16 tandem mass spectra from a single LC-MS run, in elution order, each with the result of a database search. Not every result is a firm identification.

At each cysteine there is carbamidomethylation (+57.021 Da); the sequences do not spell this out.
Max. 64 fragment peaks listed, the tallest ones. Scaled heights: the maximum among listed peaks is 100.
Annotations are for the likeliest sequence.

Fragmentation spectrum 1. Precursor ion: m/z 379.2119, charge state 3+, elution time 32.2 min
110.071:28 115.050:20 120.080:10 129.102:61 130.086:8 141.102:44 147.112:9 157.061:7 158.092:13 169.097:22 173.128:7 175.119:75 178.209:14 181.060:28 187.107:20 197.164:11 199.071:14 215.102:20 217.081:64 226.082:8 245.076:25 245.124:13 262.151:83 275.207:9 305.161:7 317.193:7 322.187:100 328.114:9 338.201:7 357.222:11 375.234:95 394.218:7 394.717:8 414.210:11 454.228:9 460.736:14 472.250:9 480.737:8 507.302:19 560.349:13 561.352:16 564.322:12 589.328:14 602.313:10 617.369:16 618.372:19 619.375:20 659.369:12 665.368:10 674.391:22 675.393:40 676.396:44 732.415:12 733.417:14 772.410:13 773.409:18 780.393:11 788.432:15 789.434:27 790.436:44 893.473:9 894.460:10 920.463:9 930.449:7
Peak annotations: 175.119 is y1, 322.187 is y2, 564.322 is y3, 665.368 is y4, 894.460 is y6, 158.092 is y1-NH3, 305.161 is y2-NH3, 454.228 is b4-NH3, 472.250 is b7-H2O++, 120.080 is immonium F
Rank 1: KLDNTK(gg)FR [confident, 98%]
Mods: a diglycine remnant of ubiquitin on K6
Stretches of unproven order: K1-L2, D3-N4

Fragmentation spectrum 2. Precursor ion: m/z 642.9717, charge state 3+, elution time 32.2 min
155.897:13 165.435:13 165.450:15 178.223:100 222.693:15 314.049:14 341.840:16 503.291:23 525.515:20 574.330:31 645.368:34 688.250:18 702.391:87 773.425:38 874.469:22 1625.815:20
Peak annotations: 503.291 is y4, 574.330 is y5, 645.368 is y6, 702.391 is y7, 773.425 is y8, 874.469 is y9
Rank 1: EGTGSTATSSSSTAGAAGK(gg)GK [probable, 85%]
Mods: a diglycine remnant of ubiquitin on K19
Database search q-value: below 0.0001
Stretches of unproven order: E1-S12, G18-K21

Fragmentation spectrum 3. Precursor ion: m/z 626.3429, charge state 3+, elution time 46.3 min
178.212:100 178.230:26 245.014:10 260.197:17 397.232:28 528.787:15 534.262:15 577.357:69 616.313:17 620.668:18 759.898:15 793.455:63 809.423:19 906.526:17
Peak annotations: 260.197 is y2, 793.455 is y7, 397.232 is y7++, 809.423 is b14++, 620.668 is prec-NH3+++
Rank 1: K(gg)AEVEGKDLPEHAVLK [unlikely, 35%]; else KAEVEGK(gg)DLPEHAVLK [unlikely, 25%]

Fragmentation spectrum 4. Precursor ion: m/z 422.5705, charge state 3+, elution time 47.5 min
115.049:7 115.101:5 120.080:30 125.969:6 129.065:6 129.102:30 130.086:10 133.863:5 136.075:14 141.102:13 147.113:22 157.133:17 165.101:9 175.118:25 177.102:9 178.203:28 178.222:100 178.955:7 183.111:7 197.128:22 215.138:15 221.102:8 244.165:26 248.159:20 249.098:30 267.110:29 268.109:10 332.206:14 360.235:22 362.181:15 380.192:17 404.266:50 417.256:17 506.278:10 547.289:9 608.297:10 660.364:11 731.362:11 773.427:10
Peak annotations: 175.118 is y1, 417.256 is y2, 773.427 is y5, 267.110 is b2, 380.192 is b3, 608.297 is b5, 249.098 is b2-H2O, 362.181 is b3-H2O
Rank 1: EHLLDQLK(gg)R [confident, 99%]
Mods: a diglycine remnant of ubiquitin on K8
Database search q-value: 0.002
Stretches of unproven order: E1-H2, Q6-L7

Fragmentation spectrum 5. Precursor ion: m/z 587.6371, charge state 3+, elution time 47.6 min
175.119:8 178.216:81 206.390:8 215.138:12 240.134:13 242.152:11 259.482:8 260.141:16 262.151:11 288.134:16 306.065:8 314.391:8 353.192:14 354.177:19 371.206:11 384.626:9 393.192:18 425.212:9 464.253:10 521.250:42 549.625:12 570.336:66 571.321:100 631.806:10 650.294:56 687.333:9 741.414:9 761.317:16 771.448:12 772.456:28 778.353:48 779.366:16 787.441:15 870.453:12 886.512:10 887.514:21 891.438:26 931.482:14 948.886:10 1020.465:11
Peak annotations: 175.119 is y1, 262.151 is y2, 393.192 is y3, 521.250 is y4, 650.294 is y5, 778.353 is y6, 891.438 is y7, 1020.465 is y8, 631.806 is y9++, 741.414 is b5, 761.317 is y6-NH3, 687.333 is y10-NH3++, 240.134 is b2-H2O
Rank 1: KELQK(gg)ELQEQMSR [probable, 85%]; else K(gg)ELQKELQEQMSR [unlikely, 15%]
Mods: a diglycine remnant of ubiquitin on K5
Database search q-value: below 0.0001
Stretches of unproven order: K1-Q4

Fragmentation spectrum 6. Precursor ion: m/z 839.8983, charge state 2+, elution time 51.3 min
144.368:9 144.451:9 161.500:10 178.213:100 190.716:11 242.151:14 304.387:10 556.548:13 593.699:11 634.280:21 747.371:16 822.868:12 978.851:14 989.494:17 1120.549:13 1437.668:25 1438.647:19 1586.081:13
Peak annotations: 634.280 is y5, 747.371 is y6, 989.494 is y7, 1120.549 is y8, 1437.668 is y11, 242.151 is b2
Rank 1: LQGEMMK(gg)LSEENR [probable, 90%]
Mods: a diglycine remnant of ubiquitin on K7
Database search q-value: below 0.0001
Stretches of unproven order: L1-Q2, G3-M5, S9-R13

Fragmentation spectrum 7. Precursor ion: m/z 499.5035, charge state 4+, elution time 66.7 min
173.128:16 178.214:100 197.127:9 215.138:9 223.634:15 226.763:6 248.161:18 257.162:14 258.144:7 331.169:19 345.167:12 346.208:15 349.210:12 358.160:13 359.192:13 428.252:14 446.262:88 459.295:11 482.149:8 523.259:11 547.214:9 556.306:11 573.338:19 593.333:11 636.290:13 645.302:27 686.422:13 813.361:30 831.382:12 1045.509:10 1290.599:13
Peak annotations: 248.161 is y2, 349.210 is y3, 446.262 is y4, 223.634 is y4++, 593.333 is y5, 831.382 is b6, 1045.509 is b8, 523.259 is b8++, 645.302 is b10++, 428.252 is y4-H2O, 813.361 is b6-H2O, 636.290 is b10-H2O++, 197.127 is internal TL-H2O, 215.138 is internal TL, 258.144 is internal EK, 358.160 is internal LED, 359.192 is internal EKT
Rank 1: K(gg)DEKTDTLEDLFPTTK [possible, 45%]; else KDEK(gg)TDTLEDLFPTTK [possible, 45%]

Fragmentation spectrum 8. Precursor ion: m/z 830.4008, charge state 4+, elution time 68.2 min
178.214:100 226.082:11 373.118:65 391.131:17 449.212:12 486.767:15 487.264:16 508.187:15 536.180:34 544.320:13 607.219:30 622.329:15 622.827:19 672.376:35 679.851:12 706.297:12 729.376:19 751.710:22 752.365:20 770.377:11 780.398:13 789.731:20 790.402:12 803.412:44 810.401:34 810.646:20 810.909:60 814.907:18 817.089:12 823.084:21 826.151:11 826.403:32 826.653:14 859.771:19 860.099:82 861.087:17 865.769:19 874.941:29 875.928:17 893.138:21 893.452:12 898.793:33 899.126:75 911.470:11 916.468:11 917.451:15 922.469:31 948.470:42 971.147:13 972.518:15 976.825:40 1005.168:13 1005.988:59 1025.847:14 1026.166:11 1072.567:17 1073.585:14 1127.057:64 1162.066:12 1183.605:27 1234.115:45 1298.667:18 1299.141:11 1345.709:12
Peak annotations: 544.320 is y5, 672.376 is y6, 972.518 is y9, 486.767 is y9++, 622.329 is y11++, 679.851 is y12++, 729.376 is y13++, 810.909 is y14++, 874.941 is y15++, 948.470 is y16++, 1005.988 is y17++, 1127.057 is y18++, 751.710 is y18+++, 1183.605 is y19++, 1234.115 is y20++, 823.084 is y20+++, 865.769 is y21+++, 898.793 is y22+++, 922.469 is y23+++, 976.825 is y24+++, 1025.847 is y25+++, 391.131 is b3, 770.377 is y7-NH3, 226.082 is b2-H2O, 373.118 is b3-H2O, 536.180 is b4-H2O, 607.219 is b5-H2O, 706.297 is b6-H2O, 826.151 is prec-NH3++++, 487.264 is y9++ isotope, 622.827 is y11++ isotope, 826.403 is prec-NH3++++ isotope, 826.653 is prec-NH3++++ 2nd isotope, 899.126 is y22+++ isotope
Rank 1: ENM(ox)YAVQTLK(gg)DFQYVDRDGKDQGVNVR [confident, 99%]
Mods: oxidation on M3 and a diglycine remnant of ubiquitin on K10
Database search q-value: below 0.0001
Stretches of unproven order: E1-N2, R17-D18, G19-D21, G23-R27

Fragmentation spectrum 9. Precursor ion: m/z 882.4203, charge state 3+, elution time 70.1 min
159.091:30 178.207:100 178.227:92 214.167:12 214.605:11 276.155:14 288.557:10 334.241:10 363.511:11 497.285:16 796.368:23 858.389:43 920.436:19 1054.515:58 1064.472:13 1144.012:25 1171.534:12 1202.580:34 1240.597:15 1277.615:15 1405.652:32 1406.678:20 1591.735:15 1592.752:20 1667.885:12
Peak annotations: 276.155 is y2, 920.436 is y7, 1277.615 is y9, 1405.652 is y11, 1591.735 is y12, 796.368 is y12++, 497.285 is b4, 858.389 is b7, 1054.515 is b9, 1240.597 is b10, 159.091 is immonium W, 1592.752 is y12 isotope
Rank 1: FVIHCNSPVWGADK(gg)CEELLEK [probable, 90%]
Mods: a diglycine remnant of ubiquitin on K14
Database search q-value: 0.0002
Stretches of unproven order: F1-H4, C5-S7, P8-V9, G11-A12, D13-K14, C15-L19, E20-K21

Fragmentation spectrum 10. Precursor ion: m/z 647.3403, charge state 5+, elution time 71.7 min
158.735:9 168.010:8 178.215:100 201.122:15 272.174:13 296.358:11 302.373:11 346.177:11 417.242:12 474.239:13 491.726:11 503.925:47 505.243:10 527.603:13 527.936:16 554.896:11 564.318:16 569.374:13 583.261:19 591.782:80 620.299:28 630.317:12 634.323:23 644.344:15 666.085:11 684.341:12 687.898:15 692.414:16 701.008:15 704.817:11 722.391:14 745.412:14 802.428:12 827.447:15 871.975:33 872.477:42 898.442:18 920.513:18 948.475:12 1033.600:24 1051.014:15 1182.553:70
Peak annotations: 417.242 is y3, 692.414 is y5, 920.513 is y7, 1033.600 is y8, 687.898 is y11++, 745.412 is y12++, 503.925 is b12+++, 527.603 is b13+++, 620.299 is b15+++, 1051.014 is b17++, 701.008 is b17+++, 527.936 is b13+++ isotope
Rank 1: K(gg)YVKNTHATTHNAYDLEVIDIFKIER [likely, 70%]; else KYVK(gg)NTHATTHNAYDLEVIDIFKIER [unlikely, 20%]

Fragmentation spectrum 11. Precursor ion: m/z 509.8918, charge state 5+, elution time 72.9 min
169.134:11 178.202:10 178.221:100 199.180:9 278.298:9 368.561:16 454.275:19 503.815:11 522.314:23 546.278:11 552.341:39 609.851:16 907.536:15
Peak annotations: 522.314 is y4, 907.536 is y8, 454.275 is y8++, 503.815 is y9++, 552.341 is y10++, 368.561 is y10+++, 609.851 is y11++, 199.180 is a2
Rank 1: ILK(gg)QSMTLNLADPVGSLKPHLR [possible, 60%]

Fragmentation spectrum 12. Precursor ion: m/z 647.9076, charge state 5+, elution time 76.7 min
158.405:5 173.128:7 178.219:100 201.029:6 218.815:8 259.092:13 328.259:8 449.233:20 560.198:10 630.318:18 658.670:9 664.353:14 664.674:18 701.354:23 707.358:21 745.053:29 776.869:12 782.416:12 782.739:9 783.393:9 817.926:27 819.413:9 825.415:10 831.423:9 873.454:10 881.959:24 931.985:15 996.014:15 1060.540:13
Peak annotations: 782.416 is y11++, 817.926 is y12++, 881.959 is y13++, 996.014 is y15++, 664.353 is y15+++, 1060.540 is y16++, 707.358 is y16+++, 745.053 is y17+++, 560.198 is b5, 873.454 is y13-NH3++
Rank 1: MSPDEGQEELEEVQAELKK(gg)KDEEFQR [unlikely, 30%]; else MSPDEGQEELEEVQAELK(gg)KKDEEFQR [unlikely, 30%]; else MSPDEGQEELEEVQAELKKK(gg)DEEFQR [unlikely, 25%]

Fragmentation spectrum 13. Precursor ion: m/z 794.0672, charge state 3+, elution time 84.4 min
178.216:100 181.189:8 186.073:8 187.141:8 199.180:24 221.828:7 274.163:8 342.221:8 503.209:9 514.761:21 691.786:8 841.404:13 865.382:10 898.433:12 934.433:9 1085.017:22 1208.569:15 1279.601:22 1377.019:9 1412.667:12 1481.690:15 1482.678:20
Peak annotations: 865.382 is y7, 1208.569 is y9, 1279.601 is y10, 1481.690 is y12, 841.404 is y14++, 199.180 is a2
Rank 1: LIEETISIAMATK(gg)ENMTSQR [probable, 90%]
Mods: a diglycine remnant of ubiquitin on K13
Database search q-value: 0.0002
Stretches of unproven order: L1-I6, S7-I8, A9-M10, T12-K13, E14-R20

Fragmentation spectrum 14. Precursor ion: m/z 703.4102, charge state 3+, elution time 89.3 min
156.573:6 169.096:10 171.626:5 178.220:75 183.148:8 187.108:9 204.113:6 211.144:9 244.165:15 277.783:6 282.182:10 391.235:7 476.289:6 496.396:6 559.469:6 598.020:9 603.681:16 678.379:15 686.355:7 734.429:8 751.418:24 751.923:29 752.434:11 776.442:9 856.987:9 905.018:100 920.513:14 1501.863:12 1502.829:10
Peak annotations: 244.165 is y2, 391.235 is y3, 678.379 is y6, 920.513 is y7, 1501.863 is y13, 751.418 is y13++, 905.018 is y16++, 603.681 is y16+++, 187.108 is b2, 169.096 is b2-H2O, 282.182 is b3-H2O, 476.289 is b5-H2O, 183.148 is internal LP-CO, 211.144 is internal LP, 751.923 is y13++ isotope
Rank 1: VSLPPIPAVSNIK(gg)SLSFPK [probable, 90%]
Mods: a diglycine remnant of ubiquitin on K13
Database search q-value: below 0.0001
Stretches of unproven order: V1-S2, P4-I6, P7-I12, S14-S16, P18-K19

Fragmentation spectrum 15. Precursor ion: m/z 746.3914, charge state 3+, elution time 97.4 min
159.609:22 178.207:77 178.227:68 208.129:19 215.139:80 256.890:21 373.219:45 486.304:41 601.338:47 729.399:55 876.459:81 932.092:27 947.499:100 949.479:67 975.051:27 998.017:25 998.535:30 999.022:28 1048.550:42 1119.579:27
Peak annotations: 373.219 is y3, 486.304 is y4, 601.338 is y5, 729.399 is y6, 876.459 is y7, 947.499 is y8, 949.479 is y15++, 998.017 is y16++, 215.139 is a2
Rank 1: EIPLAK(gg)DFYVAFQDLPTR [probable, 90%]
Mods: a diglycine remnant of ubiquitin on K6
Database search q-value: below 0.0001
Stretches of unproven order: E1-I2, L4-V10, P16-R18

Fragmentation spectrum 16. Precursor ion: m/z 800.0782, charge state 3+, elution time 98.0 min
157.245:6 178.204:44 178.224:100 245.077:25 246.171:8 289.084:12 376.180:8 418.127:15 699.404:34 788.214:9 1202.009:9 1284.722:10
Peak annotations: 376.180 is y3, 699.404 is y6, 1284.722 is y10, 289.084 is b2, 418.127 is b3
Rank 1: (ac)-MDELQDVQLTEIK(gg)PLLNDK [probable, 90%]
Mods: acetylation on the N-terminus and a diglycine remnant of ubiquitin on K13
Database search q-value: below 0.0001
Stretches of unproven order: M1-D2, L4-L9, T10-K13, P14-L16, N17-K19

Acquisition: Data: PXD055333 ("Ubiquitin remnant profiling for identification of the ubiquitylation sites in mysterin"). The sample was sourced from Homo sapiens. Conditions of this sample: strain: HEK293T; material: cells; genotype: mysterin ATPase mutant (K2426A/K2775A) overexpression; extract: K-ε-GG ubiquitin remnant peptide enrichment. Proteins were digested with trypsin. Fragmentation was carried out by HCD, with Orbitrap Fusion Lumos as the instrument.